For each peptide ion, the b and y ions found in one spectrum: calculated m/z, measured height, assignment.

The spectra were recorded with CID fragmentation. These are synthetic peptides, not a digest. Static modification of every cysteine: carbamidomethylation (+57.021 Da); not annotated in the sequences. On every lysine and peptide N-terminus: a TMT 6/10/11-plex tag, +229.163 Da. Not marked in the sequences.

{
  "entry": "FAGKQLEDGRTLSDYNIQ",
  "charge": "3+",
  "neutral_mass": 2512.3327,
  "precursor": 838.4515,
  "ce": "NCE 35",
  "x": [377.239, 431.781, 495.810, 537.267, 552.352, 616.874, 641.307, 674.387, 702.898, 780.949, 826.400, 888.014, 931.530, 953.457, 989.044, 990.614, 1033.539, 1069.058, 1070.576, 1127.597, 1166.580, 1184.139, 1232.740, 1281.607, 1347.767],
  "relInt": [2, 2, 5, 2, 7, 8, 10, 90, 2, 34, 7, 5, 2, 2, 43, 7, 2, 7, 13, 100, 23, 41, 2, 3, 7],
  "ion": ["b1", "b4^2", "b5^2", "y4", "b6^2", "b7^2", "y11^2", "b8^2", "b9^2", "b10^2", "y14^2", "b12^2", "b13^2", "y8", "b14^2", "b5", "y16^2", "y17^2", "b15^2", "b16^2", "y10", "b17^2", "b7", "y11", "b8"]
}

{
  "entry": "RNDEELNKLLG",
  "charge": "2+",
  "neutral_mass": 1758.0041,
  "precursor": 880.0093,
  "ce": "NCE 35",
  "x": [302.207, 386.271, 387.258, 437.217, 443.800, 493.759, 500.314, 508.321, 550.780, 572.842, 615.341, 659.465, 687.377, 729.409, 744.384, 773.508, 785.951, 842.493, 873.426, 886.592, 986.510, 1015.635, 1100.553, 1144.677, 1259.704, 1373.747, 1570.895],
  "relInt": [1, 14, 1, 1, 2, 3, 11, 2, 6, 4, 100, 12, 3, 84, 26, 20, 73, 99, 4, 9, 7, 24, 8, 64, 8, 11, 1],
  "ion": ["y3", "b1", "y5^2", "b5^2", "y6^2", "b6^2", "b2", "y7^2", "b7^2", "y8^2", "b3", "y4", "y10^2", "b8^2", "b4", "y5", "b9^2", "b10^2", "b5", "y6", "b6", "y7", "b7", "y8", "y9", "y10", "b9"]
}

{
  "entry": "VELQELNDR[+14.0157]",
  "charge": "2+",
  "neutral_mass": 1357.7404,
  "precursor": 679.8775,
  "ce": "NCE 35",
  "x": [304.162, 329.239, 330.669, 418.204, 458.281, 531.289, 571.365, 660.331, 699.424, 788.390, 828.466, 901.474, 941.551, 1030.516, 1055.593, 1170.620],
  "relInt": [2, 24, 2, 3, 51, 40, 29, 11, 30, 15, 66, 45, 27, 49, 15, 100],
  "ion": ["y2", "b1", "y5^2", "y3", "b2", "y4", "b3", "y5", "b4", "y6", "b5", "y7", "b6", "y8", "b7", "b8"]
}

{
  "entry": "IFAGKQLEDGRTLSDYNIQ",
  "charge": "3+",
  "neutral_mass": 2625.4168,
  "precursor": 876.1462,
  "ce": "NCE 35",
  "x": [343.254, 488.323, 490.323, 552.352, 561.360, 608.895, 673.416, 730.929, 759.440, 837.491, 944.556, 988.073, 1005.029, 1033.539, 1045.586, 1069.058, 1127.118, 1142.592, 1166.580, 1184.139, 1240.681, 1281.607, 1460.851],
  "relInt": [5, 5, 5, 5, 5, 10, 20, 83, 2, 5, 7, 5, 2, 5, 51, 7, 15, 20, 41, 100, 44, 5, 7],
  "ion": ["b1", "b5^2", "b2", "b6^2", "b3", "b7^2", "b8^2", "b9^2", "b10^2", "b11^2", "b13^2", "b14^2", "y15^2", "y16^2", "b15^2", "y17^2", "b16^2", "y18^2", "y10", "b17^2", "b18^2", "y11", "b9"]
}

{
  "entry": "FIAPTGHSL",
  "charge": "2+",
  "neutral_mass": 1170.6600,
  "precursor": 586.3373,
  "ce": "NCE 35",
  "x": [219.134, 356.193, 377.239, 413.214, 477.274, 490.323, 514.262, 520.790, 561.360, 611.315, 658.413, 682.352, 759.460, 795.436, 816.482, 953.541],
  "relInt": [1, 4, 3, 2, 37, 6, 2, 100, 17, 7, 1, 3, 11, 1, 33, 2],
  "ion": ["y2", "y3", "b1", "y4", "b7^2", "b2", "y5", "b8^2", "b3", "y6", "b4", "y7", "b5", "y8", "b6", "b7"]
}

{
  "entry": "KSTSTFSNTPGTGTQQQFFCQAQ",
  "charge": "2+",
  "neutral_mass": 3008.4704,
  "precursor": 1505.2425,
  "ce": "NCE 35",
  "x": [506.203, 587.428, 653.271, 674.460, 775.508, 800.340, 834.454, 862.540, 862.965, 928.398, 963.588, 977.518, 1041.547, 1056.457, 1105.576, 1110.656, 1179.110, 1184.515, 1197.688, 1252.645, 1311.731, 1332.660, 1342.584, 1396.689, 1412.779, 1432.208, 1443.632, 1566.853, 1597.706, 1667.901, 1698.754, 1724.922, 1812.797, 1825.970, 1899.829, 1954.028],
  "relInt": [2, 9, 2, 4, 4, 3, 3, 6, 1, 5, 10, 3, 5, 3, 17, 21, 28, 2, 13, 24, 51, 16, 6, 27, 100, 56, 3, 7, 70, 15, 9, 6, 2, 9, 4, 12],
  "ion": ["y4", "b1", "y5", "b2", "b3", "y6", "b12^2", "b4", "b13^2", "y7", "b5", "b15^2", "b16^2", "y8", "b17^2", "b6", "b18^2", "y9", "b7", "b19^2", "b8", "b20^2", "y11", "b21^2", "b9", "b22^2", "y12", "b11", "y14", "b12", "y15", "b13", "y16", "b14", "y17", "b15"]
}

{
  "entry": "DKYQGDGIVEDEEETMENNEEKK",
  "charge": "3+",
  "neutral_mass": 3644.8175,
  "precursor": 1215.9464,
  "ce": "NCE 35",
  "x": [345.197, 367.270, 376.276, 433.263, 583.316, 610.356, 611.827, 668.369, 702.455, 717.903, 733.534, 740.398, 782.425, 790.921, 839.938, 855.443, 862.576, 865.518, 904.459, 919.964, 968.981, 984.485, 991.619, 993.577, 1033.502, 1041.999, 1050.598, 1084.026, 1105.662, 1106.520, 1149.546, 1156.054, 1165.625, 1241.107, 1271.089, 1298.620, 1327.131, 1328.110, 1335.731, 1348.747, 1392.632, 1434.799, 1472.692, 1479.788, 1563.842, 1580.835, 1635.782, 1651.321, 1678.869, 1709.878, 1936.954, 1967.963],
  "relInt": [6, 2, 13, 4, 21, 9, 6, 6, 4, 13, 11, 2, 4, 9, 26, 11, 4, 13, 26, 6, 13, 28, 13, 9, 11, 11, 9, 11, 11, 17, 6, 9, 100, 53, 2, 9, 6, 9, 9, 11, 2, 6, 9, 6, 11, 9, 4, 4, 15, 4, 2, 2],
  "ion": ["b1", "y2^2", "y1", "b3^2", "b6^2", "y6^2", "b7^2", "b8^2", "b2", "b9^2", "y2", "y8^2", "b10^2", "y9^2", "b11^2", "y10^2", "y3", "b3", "b12^2", "y11^2", "b13^2", "y12^2", "y4", "b4", "b14^2", "y13^2", "b5", "b15^2", "y5", "y14^2", "b16^2", "y15^2", "b6", "y17^2", "b18^2", "y18^2", "y19^2", "b19^2", "b8", "y7", "b20^2", "b9", "y21^2", "y8", "b10", "y9", "b22^2", "y22^2", "b11", "y10", "b13", "y12"]
}

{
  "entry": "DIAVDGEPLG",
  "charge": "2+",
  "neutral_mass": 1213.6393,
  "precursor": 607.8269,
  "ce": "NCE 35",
  "x": [286.176, 458.281, 472.240, 529.318, 587.267, 628.387, 686.336, 743.414, 757.373, 800.435, 870.457, 929.478],
  "relInt": [47, 11, 1, 3, 8, 12, 2, 5, 1, 2, 1, 100],
  "ion": ["y3", "b2", "y5", "b3", "y6", "b4", "y7", "b5", "y8", "b6", "y9", "b7"]
}

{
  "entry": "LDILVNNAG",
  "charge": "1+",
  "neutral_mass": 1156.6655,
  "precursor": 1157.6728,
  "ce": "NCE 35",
  "x": [343.254, 458.281, 571.365, 684.449, 783.518, 815.426, 897.561, 1011.604, 1082.641],
  "relInt": [3, 61, 51, 98, 100, 1, 51, 70, 95],
  "ion": ["b1", "b2", "b3", "b4", "b5", "y8", "b6", "b7", "b8"]
}

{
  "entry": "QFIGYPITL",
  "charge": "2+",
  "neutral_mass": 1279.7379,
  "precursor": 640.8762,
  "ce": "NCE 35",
  "x": [233.150, 443.286, 505.297, 606.350, 618.381, 663.371, 675.403, 776.455, 838.466, 923.524, 1048.603],
  "relInt": [9, 67, 2, 2, 10, 6, 2, 1, 100, 1, 23],
  "ion": ["y2", "y4", "b2", "y5", "b3", "y6", "b4", "y7", "b5", "y8", "b7"]
}

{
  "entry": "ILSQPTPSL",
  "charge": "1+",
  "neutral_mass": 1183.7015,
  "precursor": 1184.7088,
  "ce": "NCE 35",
  "x": [343.254, 456.338, 514.287, 543.370, 642.346, 671.429, 768.482, 842.462, 869.529, 966.582, 1053.614],
  "relInt": [6, 19, 7, 17, 2, 100, 6, 5, 73, 1, 17],
  "ion": ["b1", "b2", "y5", "b3", "y6", "b4", "b5", "y8", "b6", "b7", "b8"]
}

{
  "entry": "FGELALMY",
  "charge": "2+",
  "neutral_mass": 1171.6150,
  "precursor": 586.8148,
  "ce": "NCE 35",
  "x": [182.081, 313.122, 377.239, 426.206, 434.260, 497.243, 563.303, 610.327, 676.387, 747.424, 860.508, 991.548],
  "relInt": [8, 28, 3, 8, 1, 81, 10, 3, 4, 15, 100, 25],
  "ion": ["y1", "y2", "b1", "y3", "b2", "y4", "b3", "y5", "b4", "b5", "b6", "b7"]
}

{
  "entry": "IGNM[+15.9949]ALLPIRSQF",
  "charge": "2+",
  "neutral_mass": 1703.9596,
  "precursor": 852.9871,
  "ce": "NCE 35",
  "x": [747.415, 770.448, 860.499, 958.559],
  "relInt": [100, 29, 14, 43],
  "ion": ["y6", "b12^2", "y7", "b7"]
}